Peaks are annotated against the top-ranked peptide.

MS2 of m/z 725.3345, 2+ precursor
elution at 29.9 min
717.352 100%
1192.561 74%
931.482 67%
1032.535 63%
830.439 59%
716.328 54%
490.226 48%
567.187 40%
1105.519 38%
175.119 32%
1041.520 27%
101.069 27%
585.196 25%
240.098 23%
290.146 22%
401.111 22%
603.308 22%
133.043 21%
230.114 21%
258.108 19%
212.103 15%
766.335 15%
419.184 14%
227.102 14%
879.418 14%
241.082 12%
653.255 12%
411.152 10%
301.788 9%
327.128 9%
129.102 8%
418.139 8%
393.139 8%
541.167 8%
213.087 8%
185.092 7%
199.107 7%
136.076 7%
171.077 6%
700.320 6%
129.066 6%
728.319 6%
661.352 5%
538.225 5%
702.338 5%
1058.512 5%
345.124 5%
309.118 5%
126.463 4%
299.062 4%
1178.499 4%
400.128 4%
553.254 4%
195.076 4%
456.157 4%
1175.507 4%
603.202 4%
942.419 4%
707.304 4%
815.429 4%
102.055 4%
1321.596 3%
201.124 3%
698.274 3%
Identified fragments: 175.119 is y(1) +R; 290.146 is y(2) +D; 419.184 is y(3) +E; 490.226 is y(4) +A; 603.308 is y(5) +I; 717.352 is y(6) +N; 830.439 is y(7) +I; 931.482 is y(8) +T; 1032.535 is y(9) +T; 1192.561 is y(10) +C[Carbamidomethyl]; 1321.596 is y(11) +E; 258.108 is b(2) +QE; 418.139 is b(3) +C[Carbamidomethyl]; 700.320 is y(6)-NH3; 240.098 is b(2)-H2O; 241.082 is b(2)-NH3; 400.128 is b(3)-H2O; 401.111 is b(3)-NH3; 603.202 is b(5)-NH3; 230.114 is a(2); 716.328 is precursor-H2O++; 102.055 is immonium E; 133.043 is immonium C(cam)
Hits:
1. QEC[Carbamidomethyl]TTINIAEDR [0.99]
Formula: C57H96N18O24S; Cleavages seen: 11 of 11; Source protein: Uncharacterized protein (SMACR_03701, A0A8S8ZWA8); Location: 76-87; Organism: Sordaria macrospora; Measured neutral mass: 1448.654 Da
Probable second peptide in the scan: ESQPEIIDSM[Oxidation]ER/2 at m/z 725.33, with 538.225 is y(4); 653.255 is y(5); 766.335 is y(6); 879.418 is y(7); 1105.519 is y(9)

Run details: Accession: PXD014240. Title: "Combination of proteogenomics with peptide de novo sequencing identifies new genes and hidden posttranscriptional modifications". Source organism: Sordaria macrospora. Recorded for this sample: strain: R19027 (wild type); genotype: wild type; genome: PRJNA391581; material: mycelium; time: 7 days; medium: BMM liquid medium; method: trypsin digestion, pH 8. Digested with trypsin.